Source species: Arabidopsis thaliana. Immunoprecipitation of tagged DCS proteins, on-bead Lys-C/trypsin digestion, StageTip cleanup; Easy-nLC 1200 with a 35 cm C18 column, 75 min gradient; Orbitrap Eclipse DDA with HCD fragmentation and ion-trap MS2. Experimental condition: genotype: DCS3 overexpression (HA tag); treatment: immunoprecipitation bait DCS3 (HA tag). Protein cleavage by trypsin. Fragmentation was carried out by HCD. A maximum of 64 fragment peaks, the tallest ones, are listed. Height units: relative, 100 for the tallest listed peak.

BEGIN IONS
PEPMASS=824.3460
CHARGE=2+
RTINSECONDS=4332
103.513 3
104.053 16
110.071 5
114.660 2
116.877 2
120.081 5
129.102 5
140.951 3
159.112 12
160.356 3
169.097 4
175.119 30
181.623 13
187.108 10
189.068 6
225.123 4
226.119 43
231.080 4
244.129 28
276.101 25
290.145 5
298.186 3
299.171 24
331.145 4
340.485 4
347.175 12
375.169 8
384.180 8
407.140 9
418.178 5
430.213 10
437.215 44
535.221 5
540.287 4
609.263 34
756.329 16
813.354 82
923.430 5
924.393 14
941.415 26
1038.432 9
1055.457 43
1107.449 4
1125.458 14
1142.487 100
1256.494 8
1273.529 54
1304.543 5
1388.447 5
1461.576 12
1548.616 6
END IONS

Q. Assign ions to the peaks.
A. y1 at 175.119; y2 at 290.145; y3 at 437.215; y5 at 609.263; y6 at 756.329; y7 at 813.354; y8 at 941.415; y9 at 1055.457; y10 at 1142.487; y11 at 1273.529; y13 at 1461.576; y14 at 1548.616; b2 at 187.108; b3 at 244.129; b4 at 375.169; y4-NH3 at 535.221; y8-NH3 at 924.393; y9-NH3 at 1038.432; y10-NH3 at 1125.458; y11-NH3 at 1256.494; b2-H2O at 169.097; b3-H2O at 226.119; a2 at 159.112; a4 at 347.175; int GM at 189.068; int SGM at 276.101; int SGMM at 407.140; immonium M at 104.053; immonium F at 120.081

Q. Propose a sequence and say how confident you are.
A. VSGMMSNQGFGDFDR
Conf.: 99%

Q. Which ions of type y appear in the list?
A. y1, y2, y3, y5, y6, y7, y8, y9, y10, y11, y13 and y14.

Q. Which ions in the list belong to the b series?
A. b2, b3 and b4.

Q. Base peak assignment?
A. The peak at m/z 1142.487 is y10: the last 10 residues (SNQGFGDFDR), charge 1+.

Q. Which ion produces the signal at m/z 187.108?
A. m/z 187.108, ion b2, the first 2 residues (VS), charge 1+.